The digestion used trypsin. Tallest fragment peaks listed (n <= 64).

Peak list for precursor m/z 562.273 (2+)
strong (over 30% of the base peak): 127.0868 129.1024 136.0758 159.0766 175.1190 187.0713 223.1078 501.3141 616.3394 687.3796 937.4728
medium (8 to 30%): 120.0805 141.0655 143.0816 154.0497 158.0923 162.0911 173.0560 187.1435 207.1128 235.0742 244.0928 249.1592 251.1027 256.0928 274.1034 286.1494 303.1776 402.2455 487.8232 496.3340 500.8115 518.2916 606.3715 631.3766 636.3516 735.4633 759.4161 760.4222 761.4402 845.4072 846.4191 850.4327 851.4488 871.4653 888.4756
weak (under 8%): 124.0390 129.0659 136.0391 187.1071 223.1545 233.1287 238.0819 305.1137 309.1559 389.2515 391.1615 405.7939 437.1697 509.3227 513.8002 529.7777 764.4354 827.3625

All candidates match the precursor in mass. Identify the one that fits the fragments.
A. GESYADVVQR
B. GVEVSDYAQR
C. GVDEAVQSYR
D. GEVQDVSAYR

A, sequence GESYADVVQR.

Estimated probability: 99%
Fragment annotation:
  136.0758 immonium Y
  158.0923 y1-NH3
  159.0766 a2
  175.1190 y1
  187.0713 b2
  223.1078 SY-CO internal
  251.1027 SY internal
  256.0928 b3-H2O
  274.1034 b3
  286.1494 y2-NH3
  303.1776 y2
  402.2455 y3
  437.1697 b4
  501.3141 y4
  616.3394 y5
  687.3796 y6
  937.4728 y8